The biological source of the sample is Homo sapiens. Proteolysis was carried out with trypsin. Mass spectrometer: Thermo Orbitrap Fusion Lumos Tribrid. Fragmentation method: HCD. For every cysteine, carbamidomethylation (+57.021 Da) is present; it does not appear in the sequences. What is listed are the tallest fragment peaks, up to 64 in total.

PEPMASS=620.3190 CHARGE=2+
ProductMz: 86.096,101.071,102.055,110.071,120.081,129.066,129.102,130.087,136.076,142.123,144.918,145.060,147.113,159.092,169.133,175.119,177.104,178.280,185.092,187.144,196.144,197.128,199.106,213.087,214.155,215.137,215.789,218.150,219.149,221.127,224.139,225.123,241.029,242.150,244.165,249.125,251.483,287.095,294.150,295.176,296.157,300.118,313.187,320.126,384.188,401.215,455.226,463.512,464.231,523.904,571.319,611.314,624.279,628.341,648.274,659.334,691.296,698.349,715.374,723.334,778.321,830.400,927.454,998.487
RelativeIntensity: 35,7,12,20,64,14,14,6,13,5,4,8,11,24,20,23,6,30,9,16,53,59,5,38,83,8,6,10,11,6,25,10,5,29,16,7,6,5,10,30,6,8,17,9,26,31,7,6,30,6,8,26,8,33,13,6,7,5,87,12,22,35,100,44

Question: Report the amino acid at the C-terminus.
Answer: The residue is arginine (R).

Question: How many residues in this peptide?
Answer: 12 residues in total.

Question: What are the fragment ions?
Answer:
y(1) +R 175.119
y(3) +PE 401.215
y(5) +GL 571.319
y(6) +G 628.341
y(7) +S 715.374
y(8) +D 830.400
y(9) +P 927.454
y(9)²⁺ 464.231
y(10) +A 998.487
b(2) +QI 242.150
b(3) +A 313.187
y(3)-NH3 384.188
y(7)-NH3 698.349
y(9)-H2O²⁺ 455.226
b(2)-H2O 224.139
b(2)-NH3 225.123
b(3)-H2O 295.176
b(3)-NH3 296.157
a(1) 101.071
a(2) 214.155
prec-H2O²⁺ 611.314
int SG 145.060
int PD-CO 185.092
int PD 213.087
int PDS 300.118
imm L/I 86.096
imm E 102.055

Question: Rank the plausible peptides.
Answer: QIAPDSGGLPER (99%)

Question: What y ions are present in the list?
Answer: y1, y3, y5, y6, y7, y8, y9 and y10.